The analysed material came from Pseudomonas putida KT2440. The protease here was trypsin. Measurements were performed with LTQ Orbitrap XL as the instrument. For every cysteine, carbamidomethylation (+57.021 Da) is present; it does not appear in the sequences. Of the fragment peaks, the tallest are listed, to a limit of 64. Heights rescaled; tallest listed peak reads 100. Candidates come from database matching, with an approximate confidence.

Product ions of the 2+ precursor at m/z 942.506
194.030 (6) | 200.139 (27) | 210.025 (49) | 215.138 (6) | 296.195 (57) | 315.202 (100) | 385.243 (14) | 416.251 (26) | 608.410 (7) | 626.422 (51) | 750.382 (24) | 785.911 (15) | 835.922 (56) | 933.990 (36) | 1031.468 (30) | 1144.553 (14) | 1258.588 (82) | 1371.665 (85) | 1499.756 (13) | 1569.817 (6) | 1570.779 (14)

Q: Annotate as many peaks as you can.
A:
- y3, 315.202
- y12, 1371.665
- y11, 1258.588
- b3-H2O, 296.195
- b6, 626.422
- prec-NH3++, 933.990
- y9, 1031.468
- y2-H2O, 200.139
- y4, 416.251
- y13++, 750.382
- y14++, 785.911
- b4, 385.243
- y14, 1570.779
- y10, 1144.553
- y13, 1499.756
- b6-H2O, 608.410
- b2, 215.138
- b14, 1569.817

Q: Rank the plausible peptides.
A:
* LTVAKLNIDENQETPAK: 99%

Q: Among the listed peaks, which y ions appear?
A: y3, y4, y9, y10, y11, y12, y13 and y14.